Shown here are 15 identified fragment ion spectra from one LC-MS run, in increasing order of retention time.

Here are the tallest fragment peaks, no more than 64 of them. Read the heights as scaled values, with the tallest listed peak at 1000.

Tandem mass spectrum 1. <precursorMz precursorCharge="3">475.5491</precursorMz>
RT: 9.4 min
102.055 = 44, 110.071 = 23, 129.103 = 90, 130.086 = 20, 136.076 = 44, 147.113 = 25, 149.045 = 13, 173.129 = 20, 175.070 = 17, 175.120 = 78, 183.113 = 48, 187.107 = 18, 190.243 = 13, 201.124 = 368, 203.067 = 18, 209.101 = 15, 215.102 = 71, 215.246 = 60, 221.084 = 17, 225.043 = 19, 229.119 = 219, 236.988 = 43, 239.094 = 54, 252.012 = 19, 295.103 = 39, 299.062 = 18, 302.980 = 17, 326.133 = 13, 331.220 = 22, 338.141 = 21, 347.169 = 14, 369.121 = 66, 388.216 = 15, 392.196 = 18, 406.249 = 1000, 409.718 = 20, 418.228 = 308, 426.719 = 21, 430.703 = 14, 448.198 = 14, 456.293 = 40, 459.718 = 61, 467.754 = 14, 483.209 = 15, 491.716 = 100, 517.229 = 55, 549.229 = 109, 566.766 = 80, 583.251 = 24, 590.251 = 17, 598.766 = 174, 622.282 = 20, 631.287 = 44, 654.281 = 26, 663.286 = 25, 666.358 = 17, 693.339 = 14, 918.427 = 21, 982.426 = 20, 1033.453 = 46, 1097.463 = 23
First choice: VEVDSSDDRM(+15.99)QK
Confidence in the match: confident
Also possible: none in contention
Molecular formula: C55H93N17O25S; Intensity explained: 41%; Order taken from the database: S6-D7, D8-Q11
Fragment ions:
201.12,a_2
229.12,b_2
598.77,y_10++
549.23,y_9++
491.72,y_8++
129.10,y_1-H2O
566.77,y_10-CH4SO++
459.72,y_8-CH4SO++
517.23,y_9-CH4SO++
1033.45,y_9-CH4SO
102.06,imm(E)
631.29,y_11-CH4SO++
654.28,y_11-H2O++
663.29,y_11++
147.11,y_1
1097.46,y_9
918.43,y_8-CH4SO
130.09,y_1-NH3
982.43,y_8
590.25,y_10-NH3++
347.17,y_5++
693.34,y_5
448.20,y_7++

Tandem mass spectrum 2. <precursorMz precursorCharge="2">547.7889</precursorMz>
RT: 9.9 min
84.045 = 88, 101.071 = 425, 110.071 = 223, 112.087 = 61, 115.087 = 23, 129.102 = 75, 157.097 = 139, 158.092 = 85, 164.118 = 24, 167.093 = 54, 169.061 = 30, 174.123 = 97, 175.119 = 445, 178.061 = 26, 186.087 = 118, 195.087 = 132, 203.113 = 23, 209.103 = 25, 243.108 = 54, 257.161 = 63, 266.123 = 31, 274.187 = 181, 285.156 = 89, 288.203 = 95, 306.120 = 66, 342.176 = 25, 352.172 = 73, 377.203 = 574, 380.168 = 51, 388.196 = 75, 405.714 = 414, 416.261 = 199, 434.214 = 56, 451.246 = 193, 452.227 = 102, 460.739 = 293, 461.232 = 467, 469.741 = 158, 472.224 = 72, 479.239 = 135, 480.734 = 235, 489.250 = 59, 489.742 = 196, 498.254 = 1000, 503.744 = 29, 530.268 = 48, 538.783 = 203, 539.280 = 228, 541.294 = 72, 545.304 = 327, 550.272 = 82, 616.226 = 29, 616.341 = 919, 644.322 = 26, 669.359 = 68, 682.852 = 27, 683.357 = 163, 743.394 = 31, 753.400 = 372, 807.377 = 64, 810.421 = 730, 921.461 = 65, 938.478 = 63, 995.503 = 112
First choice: VGQGHAEQLR
Confidence in the match: confident
Also possible: none in contention
Molecular formula: C45H75N17O15; Intensity explained: 76%; Order taken from the database: none
Fragment ions:
498.25,y_9++
616.34,y_5
810.42,y_7
377.20,y_6++
175.12,y_1
101.07,imm(Q)
405.71,y_7++
753.40,y_6
545.30,y_4
539.28,precursor-NH3++
110.07,imm(H)
538.78,precursor-H2O++
416.26,y_3
489.74,y_9-NH3++
469.74,y_8++
157.10,b_2
479.24,b_5
195.09,int GH
186.09,int GQ
995.50,y_9
288.20,y_2
285.16,b_3
84.05,imm(E-H2O)
158.09,y_1-NH3
550.27,b_6
129.10,a_2
921.46,y_8-NH3
807.38,b_8
938.48,y_8
257.16,a_3
112.09,imm(R-NH3)
489.25,y_9-H2O++
243.11,int GQG
167.09,int GH-CO
380.17,int GQGH
266.12,int GHA
209.10,int HA
342.18,b_4

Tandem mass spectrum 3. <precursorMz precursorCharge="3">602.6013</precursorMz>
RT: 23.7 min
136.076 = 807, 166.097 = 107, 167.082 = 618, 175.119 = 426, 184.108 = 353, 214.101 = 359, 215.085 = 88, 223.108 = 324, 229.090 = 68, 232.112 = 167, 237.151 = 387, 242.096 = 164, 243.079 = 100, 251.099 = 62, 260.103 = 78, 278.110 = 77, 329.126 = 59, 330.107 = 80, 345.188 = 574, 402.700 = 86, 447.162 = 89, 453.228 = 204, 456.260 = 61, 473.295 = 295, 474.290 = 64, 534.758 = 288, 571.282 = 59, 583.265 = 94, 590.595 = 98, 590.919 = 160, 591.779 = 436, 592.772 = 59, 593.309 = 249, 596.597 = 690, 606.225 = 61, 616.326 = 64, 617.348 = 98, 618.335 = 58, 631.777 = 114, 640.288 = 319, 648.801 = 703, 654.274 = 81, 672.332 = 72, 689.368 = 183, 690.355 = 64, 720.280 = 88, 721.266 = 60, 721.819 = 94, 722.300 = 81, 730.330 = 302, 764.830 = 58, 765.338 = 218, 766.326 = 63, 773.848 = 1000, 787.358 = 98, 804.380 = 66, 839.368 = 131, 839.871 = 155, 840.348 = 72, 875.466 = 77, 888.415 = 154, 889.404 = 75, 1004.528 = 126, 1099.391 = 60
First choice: QMSYNNYTDTDAARR
Confidence in the match: confident
Also possible: none in contention
Molecular formula: C73H112N24O28S; Intensity explained: 65%; Order taken from the database: T10-D11, A12-R14
Fragment ions:
773.85,y_13++
136.08,imm(Y)
648.80,y_11++
596.60,precursor-H2O+++
345.19,y_6++
591.78,y_10++
175.12,y_1
237.15,y_4++
640.29,y_11-NH3++
730.33,y_12++
473.30,y_4
534.76,y_9++
765.34,y_13-NH3++
453.23,y_8++
689.37,y_6
232.11,a_2
242.10,b_2-H2O
839.87,y_14++ M+1
888.42,y_8-NH3
839.37,y_14++
243.08,b_2-NH3
583.27,y_10-NH3++
721.82,y_12-NH3++
720.28,b_6-H2O
402.70,y_7++
721.27,b_6-NH3
329.13,b_3-H2O

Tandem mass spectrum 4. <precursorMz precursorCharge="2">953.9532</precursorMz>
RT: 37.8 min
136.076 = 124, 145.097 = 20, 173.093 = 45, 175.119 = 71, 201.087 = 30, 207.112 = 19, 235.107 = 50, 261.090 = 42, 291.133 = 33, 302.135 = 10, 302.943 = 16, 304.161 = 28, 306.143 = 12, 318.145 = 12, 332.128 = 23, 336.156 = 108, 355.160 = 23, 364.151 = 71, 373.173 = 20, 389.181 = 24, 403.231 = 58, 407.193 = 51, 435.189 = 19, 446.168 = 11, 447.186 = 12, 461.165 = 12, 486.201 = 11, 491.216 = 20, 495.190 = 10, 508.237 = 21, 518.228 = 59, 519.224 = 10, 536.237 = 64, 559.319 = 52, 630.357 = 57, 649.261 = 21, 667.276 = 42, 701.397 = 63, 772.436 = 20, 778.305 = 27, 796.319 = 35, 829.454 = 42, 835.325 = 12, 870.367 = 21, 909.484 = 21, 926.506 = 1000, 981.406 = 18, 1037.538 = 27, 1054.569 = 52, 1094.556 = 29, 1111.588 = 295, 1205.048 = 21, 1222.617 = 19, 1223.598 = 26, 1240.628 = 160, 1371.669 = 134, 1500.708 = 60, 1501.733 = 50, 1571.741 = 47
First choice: TAYAEMEGQPGAAAGVVER
Confidence in the match: confident
Also possible: none in contention
Molecular formula: C80H127N23O29S; Intensity explained: 93%; Order taken from the database: T1-A2, G15-V16
Fragment ions:
926.51,y_10
1111.59,y_12
1240.63,y_13
1371.67,y_14
136.08,imm(Y)
336.16,b_3
364.15,int YAE
175.12,y_1
536.24,b_5
701.40,y_7
1500.71,y_15
518.23,b_5-H2O
403.23,y_3
630.36,y_6
559.32,y_5
1054.57,y_11
407.19,b_4
235.11,int AY
1571.74,y_16
173.09,b_2
667.28,b_6
261.09,int EM
829.45,y_9
796.32,b_7
201.09,int AE
1094.56,y_12-NH3
304.16,y_2
778.31,b_7-H2O
1037.54,y_11-NH3
1223.60,y_13-NH3
389.18,b_4-H2O
332.13,int AEM
649.26,b_6-H2O
508.24,a_5
909.48,y_10-NH3
772.44,y_8
145.10,a_2
1222.62,y_13-H2O
435.19,int AYAE
207.11,int AY-CO
981.41,b_9
835.33,b_8-H2O
318.15,b_3-H2O
306.14,int AYA
446.17,int MEGQ
495.19,int YAEM

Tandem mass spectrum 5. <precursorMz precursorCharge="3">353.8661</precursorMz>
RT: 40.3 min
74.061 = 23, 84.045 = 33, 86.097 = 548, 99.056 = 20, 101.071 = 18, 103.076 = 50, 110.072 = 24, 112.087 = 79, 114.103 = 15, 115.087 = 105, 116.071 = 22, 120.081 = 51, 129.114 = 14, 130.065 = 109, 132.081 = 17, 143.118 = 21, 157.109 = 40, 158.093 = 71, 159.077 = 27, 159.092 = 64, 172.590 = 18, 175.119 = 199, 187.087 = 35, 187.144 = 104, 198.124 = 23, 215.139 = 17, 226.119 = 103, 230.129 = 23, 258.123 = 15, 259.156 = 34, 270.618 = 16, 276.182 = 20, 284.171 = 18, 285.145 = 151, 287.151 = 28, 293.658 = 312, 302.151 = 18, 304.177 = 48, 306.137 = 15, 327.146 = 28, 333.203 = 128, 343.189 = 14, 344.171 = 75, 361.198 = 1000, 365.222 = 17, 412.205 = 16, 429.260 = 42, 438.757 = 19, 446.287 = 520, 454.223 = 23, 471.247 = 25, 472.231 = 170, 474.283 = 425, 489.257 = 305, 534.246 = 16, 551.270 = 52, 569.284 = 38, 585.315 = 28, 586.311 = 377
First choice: RFGLPQWR
Confidence in the match: confident
Also possible: none in contention
Molecular formula: C50H74N16O10; Intensity explained: 84%; Order taken from the database: R1-F2, Q6-W7
Fragment ions:
361.20,b_3
86.10,imm(L/I)
446.29,a_4
474.28,b_4
586.31,y_4
293.66,y_4++
489.26,y_3
175.12,y_1
472.23,y_3-NH3
285.15,y_4-NH3++
333.20,a_3
226.12,int PQ
112.09,imm(R-NH3)
344.17,b_3-NH3
158.09,y_1-NH3
159.09,imm(W)
120.08,imm(F)
304.18,b_2
157.11,y_1-H2O
569.28,y_4-NH3
84.05,imm(Q-NH3)
287.15,b_2-NH3
471.25,y_3-H2O
198.12,int PQ-CO
276.18,a_2
101.07,imm(Q)
172.59,b_3-NH3++
129.11,a_1
343.19,b_3-H2O

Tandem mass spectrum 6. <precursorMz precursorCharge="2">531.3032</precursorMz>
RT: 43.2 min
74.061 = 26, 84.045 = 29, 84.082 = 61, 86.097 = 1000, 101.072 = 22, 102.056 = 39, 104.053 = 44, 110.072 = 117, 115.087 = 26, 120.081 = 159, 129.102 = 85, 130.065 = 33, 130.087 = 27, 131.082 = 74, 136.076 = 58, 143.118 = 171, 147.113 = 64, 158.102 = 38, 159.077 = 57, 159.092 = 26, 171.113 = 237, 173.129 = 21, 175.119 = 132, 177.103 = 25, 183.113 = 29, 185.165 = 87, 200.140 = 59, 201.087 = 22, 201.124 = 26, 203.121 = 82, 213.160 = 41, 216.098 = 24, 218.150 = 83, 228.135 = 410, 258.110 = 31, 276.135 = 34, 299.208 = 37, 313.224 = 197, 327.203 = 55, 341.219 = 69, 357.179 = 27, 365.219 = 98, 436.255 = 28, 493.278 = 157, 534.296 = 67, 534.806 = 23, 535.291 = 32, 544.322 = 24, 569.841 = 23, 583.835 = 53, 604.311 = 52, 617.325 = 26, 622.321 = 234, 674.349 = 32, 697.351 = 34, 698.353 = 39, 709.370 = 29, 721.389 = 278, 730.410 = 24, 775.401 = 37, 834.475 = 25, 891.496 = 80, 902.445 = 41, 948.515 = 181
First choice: LGGLVEGAFAK
Confidence in the match: confident
Also possible: none in contention
Molecular formula: C49H80N12O14; Intensity explained: 75%; Order taken from the database: none
Fragment ions:
86.10,imm(L/I)
228.14,b_3
721.39,y_7
171.11,b_2
622.32,y_6
313.22,a_4
948.52,y_10
143.12,a_2
120.08,imm(F)
493.28,y_5
365.22,y_3
185.17,int LV-CO
129.10,y_1-H2O
218.15,y_2
891.50,y_9
341.22,b_4
147.11,y_1
84.08,imm(K-NH3)
200.14,a_3
327.20,int GGLV
604.31,y_6-H2O
213.16,int LV
102.06,imm(E)
276.14,int GAF
258.11,int EGA
84.05,imm(E-H2O)
436.26,y_4
130.09,y_1-NH3
357.18,int VEGA
201.12,y_2-NH3
834.48,y_8

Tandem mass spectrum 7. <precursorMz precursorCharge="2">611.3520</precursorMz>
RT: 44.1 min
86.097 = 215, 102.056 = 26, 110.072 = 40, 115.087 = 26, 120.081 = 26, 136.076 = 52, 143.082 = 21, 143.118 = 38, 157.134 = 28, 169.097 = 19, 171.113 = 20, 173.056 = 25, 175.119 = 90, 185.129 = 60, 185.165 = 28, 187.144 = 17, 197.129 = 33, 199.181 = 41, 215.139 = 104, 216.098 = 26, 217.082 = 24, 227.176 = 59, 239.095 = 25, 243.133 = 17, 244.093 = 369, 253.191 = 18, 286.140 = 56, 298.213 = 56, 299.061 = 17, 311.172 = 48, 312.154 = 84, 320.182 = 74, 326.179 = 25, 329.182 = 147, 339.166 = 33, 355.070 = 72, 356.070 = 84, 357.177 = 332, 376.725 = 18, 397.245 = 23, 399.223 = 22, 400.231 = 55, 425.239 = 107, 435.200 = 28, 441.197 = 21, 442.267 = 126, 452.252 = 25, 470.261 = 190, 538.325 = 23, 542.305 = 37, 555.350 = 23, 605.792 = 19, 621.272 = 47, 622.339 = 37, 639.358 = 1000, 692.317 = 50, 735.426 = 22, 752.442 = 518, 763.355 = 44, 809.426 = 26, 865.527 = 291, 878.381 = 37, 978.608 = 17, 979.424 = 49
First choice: GDALILPAAGPAR
Confidence in the match: confident
Also possible: none in contention
Molecular formula: C54H92N16O16; Intensity explained: 74%; Order taken from the database: G1-D2, G10-A12
Fragment ions:
639.36,y_7
752.44,y_8
244.09,b_3
357.18,b_4
865.53,y_9
86.10,imm(L/I)
470.26,b_5
329.18,a_4
442.27,a_5
175.12,y_1
320.18,y_7++
185.13,int AL
227.18,int LI
298.21,int ALI
400.23,y_4
199.18,int LI-CO
542.31,y_6
339.17,b_4-H2O
157.13,int AL-CO
216.10,a_3
115.09,int AA-CO
173.06,b_2
326.18,y_3-NH3
452.25,b_5-H2O
143.08,int AA
169.10,int PA
376.73,y_8++
978.61,y_10

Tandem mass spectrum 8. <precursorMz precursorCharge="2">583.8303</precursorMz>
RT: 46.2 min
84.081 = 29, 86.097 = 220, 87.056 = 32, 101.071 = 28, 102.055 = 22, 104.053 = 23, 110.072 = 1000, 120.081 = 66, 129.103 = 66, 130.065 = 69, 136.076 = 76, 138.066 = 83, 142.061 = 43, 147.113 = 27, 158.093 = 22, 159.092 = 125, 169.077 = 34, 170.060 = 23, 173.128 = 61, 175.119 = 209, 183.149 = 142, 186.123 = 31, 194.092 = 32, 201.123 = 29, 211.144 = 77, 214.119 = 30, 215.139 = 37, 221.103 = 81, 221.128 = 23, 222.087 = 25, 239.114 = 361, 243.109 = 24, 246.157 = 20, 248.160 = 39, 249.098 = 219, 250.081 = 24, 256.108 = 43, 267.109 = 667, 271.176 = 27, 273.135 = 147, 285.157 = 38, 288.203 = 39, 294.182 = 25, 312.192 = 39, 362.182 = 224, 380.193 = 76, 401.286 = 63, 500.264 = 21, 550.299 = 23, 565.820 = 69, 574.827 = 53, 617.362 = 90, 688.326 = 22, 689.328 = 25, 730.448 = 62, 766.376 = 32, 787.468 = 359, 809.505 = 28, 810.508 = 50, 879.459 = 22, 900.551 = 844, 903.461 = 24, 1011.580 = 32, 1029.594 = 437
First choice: HELGLSELLR
Confidence in the match: confident
Also possible: none in contention
Molecular formula: C51H87N15O16; Intensity explained: 74%; Order taken from the database: S6-E7
Fragment ions:
110.07,imm(H)
900.55,y_8
267.11,b_2
1029.59,y_9
239.11,a_2
787.47,y_7
362.18,b_3-H2O
86.10,imm(L/I)
249.10,b_2-H2O
175.12,y_1
617.36,y_5
380.19,b_3
401.29,y_3
730.45,y_6
173.13,int LS-CO
574.83,precursor-H2O++
288.20,y_2
766.38,b_7
1011.58,y_9-H2O
201.12,int LS
271.18,y_2-NH3
550.30,b_5
102.06,imm(E)
879.46,b_8
158.09,y_1-NH3

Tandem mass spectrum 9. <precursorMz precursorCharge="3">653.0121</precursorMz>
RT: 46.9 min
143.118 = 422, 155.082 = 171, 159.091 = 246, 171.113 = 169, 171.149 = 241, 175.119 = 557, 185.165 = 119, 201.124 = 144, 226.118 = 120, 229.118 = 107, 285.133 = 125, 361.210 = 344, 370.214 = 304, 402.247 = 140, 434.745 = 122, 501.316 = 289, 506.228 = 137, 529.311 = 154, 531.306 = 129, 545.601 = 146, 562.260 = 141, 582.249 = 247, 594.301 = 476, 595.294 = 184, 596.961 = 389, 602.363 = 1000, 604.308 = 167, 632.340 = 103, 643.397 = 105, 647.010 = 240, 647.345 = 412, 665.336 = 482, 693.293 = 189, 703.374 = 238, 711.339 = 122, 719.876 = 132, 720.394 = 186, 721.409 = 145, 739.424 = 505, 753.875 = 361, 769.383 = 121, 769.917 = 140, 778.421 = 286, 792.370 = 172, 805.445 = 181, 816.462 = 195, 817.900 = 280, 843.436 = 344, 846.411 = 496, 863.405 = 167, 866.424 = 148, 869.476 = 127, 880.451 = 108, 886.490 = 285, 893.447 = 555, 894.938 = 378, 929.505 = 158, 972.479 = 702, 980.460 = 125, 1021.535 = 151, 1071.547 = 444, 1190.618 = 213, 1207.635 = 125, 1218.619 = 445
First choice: VVERFPDEVFHTVINR
Confidence in the match: confident
Also possible: none in contention
Molecular formula: C89H137N25O25; Intensity explained: 43%; Order taken from the database: V1-D7, I14-N15
Fragment ions:
602.36,y_5
972.48,b_8
175.12,y_1
739.42,y_6
1218.62,b_10
1071.55,b_9
647.35,precursor-NH3+++
361.21,y_6-H2O++
843.44,b_7
370.21,y_6++
501.32,y_4
886.49,y_7
171.15,a_2
647.01,precursor-H2O+++
1190.62,a_10
721.41,y_6-H2O
201.12,int TV
402.25,y_3
285.13,int FH
434.75,y_7-H2O++
229.12,int VE
Probable second peptide in the scan: GLPGPTNDWKDLAGQAYR (3+), giving b_2 171.11, y_5 594.30, y_6 665.34, y_7 778.42, y_8 893.45

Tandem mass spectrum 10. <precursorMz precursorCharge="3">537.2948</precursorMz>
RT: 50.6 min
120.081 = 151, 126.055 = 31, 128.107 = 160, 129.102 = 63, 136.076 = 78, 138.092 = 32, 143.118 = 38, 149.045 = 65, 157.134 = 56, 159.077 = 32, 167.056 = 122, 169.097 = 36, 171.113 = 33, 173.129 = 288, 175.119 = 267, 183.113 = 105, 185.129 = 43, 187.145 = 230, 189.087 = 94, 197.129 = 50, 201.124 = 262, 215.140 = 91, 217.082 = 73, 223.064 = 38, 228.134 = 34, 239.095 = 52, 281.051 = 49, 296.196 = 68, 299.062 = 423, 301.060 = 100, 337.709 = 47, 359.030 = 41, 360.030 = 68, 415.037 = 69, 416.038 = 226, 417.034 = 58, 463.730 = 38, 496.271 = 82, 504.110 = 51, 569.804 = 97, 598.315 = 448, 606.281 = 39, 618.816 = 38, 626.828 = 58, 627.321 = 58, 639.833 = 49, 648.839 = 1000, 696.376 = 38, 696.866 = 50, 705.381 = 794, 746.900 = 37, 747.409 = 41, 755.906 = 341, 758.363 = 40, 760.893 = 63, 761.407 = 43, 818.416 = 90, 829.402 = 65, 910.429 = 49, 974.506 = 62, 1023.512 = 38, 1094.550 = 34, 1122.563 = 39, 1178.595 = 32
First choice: VTITGFGVFERVER
Confidence in the match: confident
Also possible: none in contention
Molecular formula: C73H116N20O21; Intensity explained: 62%; Order taken from the database: G7-E13
Fragment ions:
648.84,y_11++
705.38,y_12++
598.32,y_10++
755.91,y_13++
173.13,a_2
175.12,y_1
201.12,b_2
187.15,int TI-CO
120.08,imm(F)
183.11,b_2-H2O
569.80,y_9++
215.14,int TI
818.42,y_6-NH3
496.27,y_8++
296.20,b_3-H2O
974.51,y_8-NH3
197.13,int TI-H2O
696.87,y_12-NH3++
639.83,y_11-H2O++
696.38,y_12-H2O++
746.90,y_13-H2O++
159.08,int TG
1178.60,y_10-NH3

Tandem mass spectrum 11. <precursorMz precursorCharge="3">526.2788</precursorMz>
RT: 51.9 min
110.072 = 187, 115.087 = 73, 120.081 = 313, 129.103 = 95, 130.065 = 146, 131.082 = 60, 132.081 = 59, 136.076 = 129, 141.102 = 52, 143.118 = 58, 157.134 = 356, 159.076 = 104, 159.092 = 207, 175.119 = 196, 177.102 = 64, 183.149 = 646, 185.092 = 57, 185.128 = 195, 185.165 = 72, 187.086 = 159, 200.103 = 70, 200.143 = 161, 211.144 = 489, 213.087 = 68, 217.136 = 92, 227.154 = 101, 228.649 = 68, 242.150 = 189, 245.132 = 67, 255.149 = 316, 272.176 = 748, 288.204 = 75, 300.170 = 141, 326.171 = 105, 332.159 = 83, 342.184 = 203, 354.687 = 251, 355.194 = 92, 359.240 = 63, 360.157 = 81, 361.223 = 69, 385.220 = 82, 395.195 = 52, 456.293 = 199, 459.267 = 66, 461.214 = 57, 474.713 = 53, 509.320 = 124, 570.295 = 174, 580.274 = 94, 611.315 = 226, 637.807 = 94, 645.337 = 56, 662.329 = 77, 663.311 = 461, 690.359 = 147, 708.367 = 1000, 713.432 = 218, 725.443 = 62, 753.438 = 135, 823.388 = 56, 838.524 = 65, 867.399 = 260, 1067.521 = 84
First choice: WIPIMLDPPEHTK
Confidence in the match: confident
Also possible: none in contention
Molecular formula: C74H113N17O19S; Intensity explained: 36%; Order taken from the database: W1-I2, P3-I4, M5-L6, P9-E10, H11-K13
Fragment ions:
708.37,y_6
272.18,a_2
354.69,y_6++
611.32,y_5
159.09,imm(W)
342.18,int PIM
110.07,imm(H)
570.30,int PIMLD
690.36,y_6-H2O
300.17,b_2
326.17,int LDP
129.10,y_1-H2O
1067.52,y_9
385.22,y_3
360.16,int MLD
461.21,int PPEH
823.39,y_7

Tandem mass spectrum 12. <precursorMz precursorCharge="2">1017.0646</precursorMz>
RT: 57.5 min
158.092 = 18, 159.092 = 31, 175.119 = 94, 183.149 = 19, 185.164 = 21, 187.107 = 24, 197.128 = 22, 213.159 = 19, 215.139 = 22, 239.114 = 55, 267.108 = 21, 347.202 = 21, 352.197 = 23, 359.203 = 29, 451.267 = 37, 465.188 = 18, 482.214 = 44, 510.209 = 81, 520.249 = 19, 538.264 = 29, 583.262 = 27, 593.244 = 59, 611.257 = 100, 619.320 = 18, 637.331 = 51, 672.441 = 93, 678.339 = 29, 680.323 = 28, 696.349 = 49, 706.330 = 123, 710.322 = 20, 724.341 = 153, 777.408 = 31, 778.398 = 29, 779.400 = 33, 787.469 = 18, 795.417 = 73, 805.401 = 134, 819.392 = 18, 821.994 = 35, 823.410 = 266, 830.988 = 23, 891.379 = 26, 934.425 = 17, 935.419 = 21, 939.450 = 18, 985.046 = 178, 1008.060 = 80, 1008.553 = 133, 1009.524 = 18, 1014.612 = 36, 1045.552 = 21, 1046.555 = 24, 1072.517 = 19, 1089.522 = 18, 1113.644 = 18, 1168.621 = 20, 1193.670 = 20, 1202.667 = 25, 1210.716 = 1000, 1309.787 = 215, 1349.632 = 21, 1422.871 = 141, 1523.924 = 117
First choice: WGEHTLVPVNIDVLLATR
Confidence in the match: confident
Also possible: none in contention
Molecular formula: C93H149N25O26; Intensity explained: 79%; Order taken from the database: W1-E3, P8-I11, V13-L15, A16-T17
Fragment ions:
1210.72,y_11
823.41,b_7
1309.79,y_12
724.34,b_6
1422.87,y_13
805.40,b_7-H2O
1008.55,precursor-NH3++
706.33,b_6-H2O
1523.92,y_14
611.26,b_5
175.12,y_1
672.44,y_6
510.21,b_4
1008.06,precursor-H2O++
795.42,a_7
593.24,b_5-H2O
239.11,int HT
696.35,a_6
482.21,a_4
451.27,int HTLV
821.99,y_15-H2O++
159.09,imm(W)
583.26,a_5
830.99,y_15++
352.20,int HTL
215.14,int TL
197.13,int VP
267.11,int EH
347.20,y_3
185.16,int LV-CO
213.16,int LV
158.09,y_1-NH3
787.47,y_7

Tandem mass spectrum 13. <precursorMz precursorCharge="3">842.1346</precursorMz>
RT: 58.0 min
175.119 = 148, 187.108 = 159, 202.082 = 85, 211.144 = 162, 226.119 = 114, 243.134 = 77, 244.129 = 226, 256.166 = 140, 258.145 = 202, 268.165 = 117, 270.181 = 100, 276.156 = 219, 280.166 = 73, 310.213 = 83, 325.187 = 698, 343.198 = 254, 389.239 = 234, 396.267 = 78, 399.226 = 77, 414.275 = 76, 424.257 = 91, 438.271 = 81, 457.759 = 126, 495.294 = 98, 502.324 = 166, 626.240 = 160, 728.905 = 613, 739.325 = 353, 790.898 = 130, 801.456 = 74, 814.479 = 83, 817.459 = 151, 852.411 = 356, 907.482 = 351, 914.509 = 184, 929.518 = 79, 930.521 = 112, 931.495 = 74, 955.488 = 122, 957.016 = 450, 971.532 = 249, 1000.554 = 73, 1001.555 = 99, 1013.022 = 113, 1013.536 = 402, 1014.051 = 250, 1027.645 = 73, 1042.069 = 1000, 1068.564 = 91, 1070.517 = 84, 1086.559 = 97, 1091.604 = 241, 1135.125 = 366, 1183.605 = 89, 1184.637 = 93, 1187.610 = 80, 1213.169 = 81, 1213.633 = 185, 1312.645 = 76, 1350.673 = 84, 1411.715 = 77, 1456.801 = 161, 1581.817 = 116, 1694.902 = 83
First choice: VGVSVGLVEIDPERAASTLEIIEK
Confidence in the match: probable
Also possible: none in contention
Molecular formula: C111H190N28O38; Intensity explained: 54%; Order taken from the database: G2-V3, G6-L7, E9-D11, P12-E20, E23-K24
Fragment ions:
1042.07,y_19++
325.19,b_4-H2O
728.91,y_13++
957.02,y_17++
1135.13,y_21++
907.48,y_16++
343.20,b_4
1091.60,y_20++
389.24,y_3
244.13,int GVS
276.16,y_2
258.15,y_2-H2O
502.32,y_4
1456.80,y_13
187.11,int VS
256.17,b_3
457.76,y_8-H2O++
226.12,int GVS-H2O
270.18,int VGL
424.26,b_5-H2O
1213.17,y_23++
243.13,int EI
399.23,int GLVE

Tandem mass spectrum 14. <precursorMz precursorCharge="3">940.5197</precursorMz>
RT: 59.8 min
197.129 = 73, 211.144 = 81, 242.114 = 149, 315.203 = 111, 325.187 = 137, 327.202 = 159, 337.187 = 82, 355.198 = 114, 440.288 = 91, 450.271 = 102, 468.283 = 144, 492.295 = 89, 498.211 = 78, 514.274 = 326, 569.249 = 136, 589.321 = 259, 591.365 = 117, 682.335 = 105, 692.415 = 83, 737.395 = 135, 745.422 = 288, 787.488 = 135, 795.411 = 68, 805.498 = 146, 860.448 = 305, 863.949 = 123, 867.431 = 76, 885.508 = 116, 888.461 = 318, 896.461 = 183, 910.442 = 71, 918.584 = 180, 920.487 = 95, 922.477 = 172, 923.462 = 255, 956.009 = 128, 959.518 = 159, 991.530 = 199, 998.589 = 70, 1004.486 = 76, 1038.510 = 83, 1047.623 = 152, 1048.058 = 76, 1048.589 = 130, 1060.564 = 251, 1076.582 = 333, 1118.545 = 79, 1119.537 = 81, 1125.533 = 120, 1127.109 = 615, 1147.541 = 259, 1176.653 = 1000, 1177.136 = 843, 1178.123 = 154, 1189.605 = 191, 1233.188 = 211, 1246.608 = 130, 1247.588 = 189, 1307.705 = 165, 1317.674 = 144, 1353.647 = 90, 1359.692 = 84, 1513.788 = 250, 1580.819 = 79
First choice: SGPLLVTGLAALGFAVGPAQVVPDERER
Confidence in the match: probable
Also possible: none in contention
Molecular formula: C126H207N35O38; Intensity explained: 32%; Order taken from the database: S1-P3, G8-L9, G13-R28
Fragment ions:
1176.65,y_23++
1127.11,y_22++
1076.58,y_21++
1233.19,y_24++
991.53,y_19++
327.20,a_4
242.11,b_3
468.28,b_5
325.19,int AVGP
956.01,y_18++
863.95,y_16++
355.20,b_4
450.27,b_5-H2O
920.49,y_17++
440.29,a_5
337.19,b_4-H2O

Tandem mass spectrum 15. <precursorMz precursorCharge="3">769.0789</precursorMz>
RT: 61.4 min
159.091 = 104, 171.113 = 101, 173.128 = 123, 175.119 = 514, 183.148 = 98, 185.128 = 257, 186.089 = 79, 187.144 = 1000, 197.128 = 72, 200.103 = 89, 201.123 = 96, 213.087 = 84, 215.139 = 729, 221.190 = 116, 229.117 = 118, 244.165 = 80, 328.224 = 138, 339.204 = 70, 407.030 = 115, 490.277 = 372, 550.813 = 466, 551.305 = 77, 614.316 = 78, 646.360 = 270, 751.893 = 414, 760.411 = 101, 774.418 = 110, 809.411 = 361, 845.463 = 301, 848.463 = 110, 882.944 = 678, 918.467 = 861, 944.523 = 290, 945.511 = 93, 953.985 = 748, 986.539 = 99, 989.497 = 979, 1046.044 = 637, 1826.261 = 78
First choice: TLLAAAFDTVSDRPGSAVITSGR
Confidence in the match: probable
Also possible: none in contention
Molecular formula: C99H165N29O34; Intensity explained: 76%; Order taken from the database: T1-L2, T9-D12, P14-G22
Fragment ions:
187.14,a_2
989.50,y_20++
918.47,y_18++
953.99,y_19++
215.14,b_2
882.94,y_17++
1046.04,y_21++
175.12,y_1
550.81,y_11++
751.89,y_15++
809.41,y_16++
944.52,y_10
185.13,int LA
328.22,b_3
173.13,int TV-CO
171.11,int AV
201.12,int TV
197.13,b_2-H2O

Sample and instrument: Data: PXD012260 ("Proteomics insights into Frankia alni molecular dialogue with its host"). The sample analysed here came from Frankia alni ACN14a. Sample conditions: strain: ACN14a. Digestion protease: trypsin. What were the spectra measured on? Q Exactive.